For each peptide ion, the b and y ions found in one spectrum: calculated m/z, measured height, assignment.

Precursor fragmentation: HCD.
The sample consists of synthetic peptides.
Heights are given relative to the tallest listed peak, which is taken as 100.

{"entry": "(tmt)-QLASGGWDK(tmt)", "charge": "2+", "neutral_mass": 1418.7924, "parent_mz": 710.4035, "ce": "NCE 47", "peak_list": {"358.2288": [100, "b1"], "376.2757": [51, "y1"], "471.3128": [33, "b2"], "491.3027": [10, "y2"], "542.3500": [15, "b3"], "629.3820": [5, "b4"], "677.3820": [3, "y3"], "686.4034": [4, "b5"], "734.4034": [2, "y4"], "743.4249": [4, "b6"], "791.4249": [3, "y5"], "878.4570": [3, "y6"], "949.4941": [3, "y7"], "1044.5311": [2, "b8"], "1062.5781": [2, "y8"]}}

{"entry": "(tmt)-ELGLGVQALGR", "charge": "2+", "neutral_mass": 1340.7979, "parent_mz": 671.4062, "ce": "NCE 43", "peak_list": {"175.1190": [67, "y1"], "232.1404": [19, "y2"], "345.2245": [12, "y3"], "359.2128": [100, "b1"], "416.2616": [16, "y4"], "472.2969": [22, "b2"], "529.3184": [37, "b3"], "544.3202": [7, "y5"], "642.4024": [21, "b4"], "643.3886": [8, "y6"], "699.4238": [76, "b5"], "700.4100": [30, "y7"], "798.4922": [28, "b6"], "813.4941": [4, "y8"], "870.5156": [18, "y9"], "926.5508": [15, "b7"], "983.5997": [22, "y10"], "997.5880": [6, "b8"]}}

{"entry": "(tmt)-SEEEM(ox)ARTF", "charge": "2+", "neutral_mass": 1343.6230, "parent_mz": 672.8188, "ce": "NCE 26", "peak_list": {"166.0863": [12, "y1"], "267.1339": [32, "y2"], "446.2448": [34, "b2"], "494.2722": [17, "y4"], "539.7554": [100, "b7(2+)"], "575.2874": [64, "b3"], "590.2793": [63, "b8(2+)"], "704.3300": [76, "b4"], "770.3502": [46, "y6"], "851.3654": [31, "b5"], "899.3928": [29, "y7"], "922.4025": [19, "b6"], "1028.4353": [19, "y8"]}}

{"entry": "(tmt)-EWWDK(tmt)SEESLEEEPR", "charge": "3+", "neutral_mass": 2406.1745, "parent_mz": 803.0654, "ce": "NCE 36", "peak_list": {"175.1190": [33, "y1"], "272.1717": [100, "y2"], "359.2128": [29, "b1"], "401.2143": [9, "y3"], "530.2569": [12, "y4"], "545.2921": [10, "b2"], "602.3318": [10, "b5(2+)"], "645.8478": [5, "b6(2+)"], "659.2995": [6, "y5"], "710.3691": [12, "b7(2+)"], "731.3714": [7, "b3"], "774.8904": [19, "b8(2+)"], "781.3990": [37, "y11(2+)"], "818.4064": [20, "b9(2+)"], "838.9125": [5, "y12(2+)"], "846.3984": [33, "b4"], "859.4156": [12, "y7"], "874.9484": [12, "b10(2+)"], "931.9521": [9, "y13(2+)"], "939.4697": [21, "b11(2+)"], "988.4582": [8, "y8"], "1003.9910": [29, "b12(2+)"], "1024.9918": [13, "y14(2+)"], "1068.5123": [34, "b13(2+)"], "1117.0387": [13, "b14(2+)"], "1117.5007": [11, "y9"], "1204.5328": [8, "y10"]}}

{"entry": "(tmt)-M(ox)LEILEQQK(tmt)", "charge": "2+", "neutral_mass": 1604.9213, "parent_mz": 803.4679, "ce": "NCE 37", "peak_list": {"376.2757": [100, "y1"], "377.2056": [45, "b1"], "490.2897": [13, "b2"], "504.3343": [71, "y2"], "615.3688": [31, "y8(2+)"], "619.3323": [41, "b3"], "632.3929": [89, "y3"], "732.4163": [25, "b4"], "761.4355": [90, "y4"], "845.5004": [14, "b5"], "874.5195": [100, "y5"], "974.5430": [13, "b6"], "987.6036": [61, "y6"], "1102.6016": [6, "b7"], "1116.6462": [41, "y7"], "1229.7302": [47, "y8"]}}

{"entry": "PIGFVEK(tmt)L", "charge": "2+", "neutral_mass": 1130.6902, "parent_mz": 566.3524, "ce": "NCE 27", "peak_list": {"211.1441": [37, "b2"], "268.1656": [21, "b3"], "415.2340": [27, "b4"], "432.7733": [2, "y5(2+)"], "489.3598": [17, "y2"], "500.8051": [37, "b7(2+)"], "514.3024": [15, "b5"], "517.8260": [10, "y7(2+)"], "618.4024": [47, "y3"], "643.3450": [6, "b6"], "717.4708": [50, "y4"], "864.5392": [13, "y5"], "921.5607": [100, "y6"], "1034.6448": [7, "y7"]}}

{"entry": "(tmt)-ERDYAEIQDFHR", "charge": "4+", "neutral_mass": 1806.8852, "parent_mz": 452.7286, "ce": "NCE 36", "peak_list": {"156.5926": [10, "y2(2+)"], "175.1190": [21, "y1"], "230.1268": [8, "y3(2+)"], "312.1779": [21, "y2"], "315.6741": [20, "b3(2+)"], "397.2057": [12, "b4(2+)"], "432.7243": [30, "b5(2+)"], "459.2463": [23, "y3"], "497.2456": [100, "b6(2+)"], "553.7876": [12, "b7(2+)"], "574.2732": [22, "y4"], "617.8169": [5, "b8(2+)"], "630.3409": [2, "b3"], "675.3304": [10, "b9(2+)"], "702.3318": [7, "y5"], "864.4413": [2, "b5"], "993.4839": [10, "b6"]}}

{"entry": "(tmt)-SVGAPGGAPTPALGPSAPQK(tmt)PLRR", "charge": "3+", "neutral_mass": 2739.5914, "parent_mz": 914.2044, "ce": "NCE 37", "peak_list": {"175.1190": [71, "y1"], "317.2022": [43, "b1"], "331.2201": [2, "y2"], "416.2707": [25, "b2"], "473.2921": [51, "b3"], "541.3569": [7, "y4"], "544.3292": [99, "b4"], "562.3667": [8, "y7(2+)"], "597.8853": [4, "y8(2+)"], "689.9277": [11, "y10(2+)"], "698.4034": [6, "b6"], "718.4384": [11, "y11(2+)"], "755.4249": [37, "b7"], "774.9804": [7, "y12(2+)"], "826.4620": [80, "b8"], "859.0253": [27, "y14(2+)"], "958.0756": [25, "y16(2+)"], "993.5941": [4, "y17(2+)"], "1022.1049": [7, "y18(2+)"], "1024.5625": [26, "b10"], "1050.6156": [13, "y19(2+)"], "1099.1420": [100, "y20(2+)"], "1100.6282": [4, "b20(2+)"], "1123.7261": [8, "y7"], "1134.6605": [10, "y21(2+)"], "1163.1713": [33, "y22(2+)"], "1192.6523": [7, "b12"], "1212.7054": [24, "y23(2+)"], "1283.7471": [23, "b23(2+)"], "1305.7365": [6, "b13"], "1362.7579": [8, "b14"], "1378.8480": [5, "y10"], "1435.8695": [12, "y11"], "1717.0435": [5, "y14"]}}

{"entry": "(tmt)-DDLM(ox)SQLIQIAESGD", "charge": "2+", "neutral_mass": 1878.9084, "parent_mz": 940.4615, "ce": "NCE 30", "peak_list": {"134.0448": [9, "y1"], "191.0663": [14, "y2"], "278.0983": [36, "y3"], "345.1971": [9, "b1"], "407.1409": [9, "y4"], "478.1780": [18, "y5"], "573.3082": [9, "b3"], "591.2620": [9, "y6"], "720.3436": [27, "b4"], "807.3756": [14, "b5"], "935.4341": [82, "b6"], "1048.5182": [100, "b7"], "1161.6023": [91, "b8"], "1289.6609": [59, "b9"], "1402.7449": [23, "b10"], "1473.7821": [9, "b11"]}}

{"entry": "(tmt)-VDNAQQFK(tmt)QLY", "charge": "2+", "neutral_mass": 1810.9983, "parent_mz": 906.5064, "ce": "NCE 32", "peak_list": {"329.2386": [18, "b1"], "444.2656": [52, "b2"], "558.3085": [16, "b3"], "629.3456": [14, "b4"], "695.3982": [49, "b8(2+)"], "757.4042": [21, "b5"], "759.4275": [100, "b9(2+)"], "780.4817": [23, "y4"], "815.9695": [72, "b10(2+)"], "885.4628": [27, "b6"], "927.5501": [21, "y5"], "1032.5311": [16, "b7"], "1055.6086": [18, "y6"], "1183.6672": [14, "y7"], "1254.7043": [11, "y8"], "1368.7473": [31, "y9"], "1389.7891": [2, "b8"], "1483.7743": [23, "y10"]}}

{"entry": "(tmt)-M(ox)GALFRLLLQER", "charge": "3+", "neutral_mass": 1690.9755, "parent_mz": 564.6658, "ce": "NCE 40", "peak_list": {"175.1190": [76, "y1"], "304.1616": [8, "y2"], "432.2201": [16, "y3"], "434.2271": [5, "b2"], "461.2625": [5, "b6(2+)"], "464.2903": [3, "y7(2+)"], "505.2642": [10, "b3"], "517.8046": [2, "b7(2+)"], "537.8246": [3, "y8(2+)"], "545.3042": [38, "y4"], "574.3466": [5, "b8(2+)"], "594.3666": [3, "y9(2+)"], "618.3483": [8, "b4"], "629.8851": [14, "y10(2+)"], "630.8886": [6, "b9(2+)"], "658.3882": [100, "y5"], "765.4167": [2, "b5"], "771.4723": [46, "y6"], "927.5734": [3, "y7"], "1315.7844": [3, "y11"]}}

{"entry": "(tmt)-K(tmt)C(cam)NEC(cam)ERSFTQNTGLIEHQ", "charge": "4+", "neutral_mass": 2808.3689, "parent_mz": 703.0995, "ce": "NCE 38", "peak_list": {"147.0764": [44, "y1"], "284.1353": [43, "y2"], "294.2177": [5, "b1(2+)"], "374.2330": [2, "b2(2+)"], "413.1779": [7, "y3"], "479.2444": [2, "b7(3+)"], "495.7758": [5, "b4(2+)"], "526.2620": [4, "y4"], "587.4281": [5, "b1"], "590.9604": [4, "b10(3+)"], "633.6466": [9, "b11(3+)"], "639.3461": [6, "y5"], "640.3124": [3, "b6(2+)"], "671.6609": [19, "b12(3+)"], "687.8361": [2, "y12(2+)"], "705.3435": [12, "b13(3+)"], "718.3630": [22, "b7(2+)"], "724.3506": [100, "b14(3+)"], "762.0453": [28, "b15(3+)"], "799.7401": [5, "b16(3+)"], "835.4131": [3, "b9(2+)"], "842.7542": [5, "b17(3+)"], "885.9370": [3, "b10(2+)"], "949.9663": [4, "b11(2+)"], "1006.9878": [4, "b12(2+)"], "1086.0223": [33, "b14(2+)"], "1142.5643": [18, "b15(2+)"]}}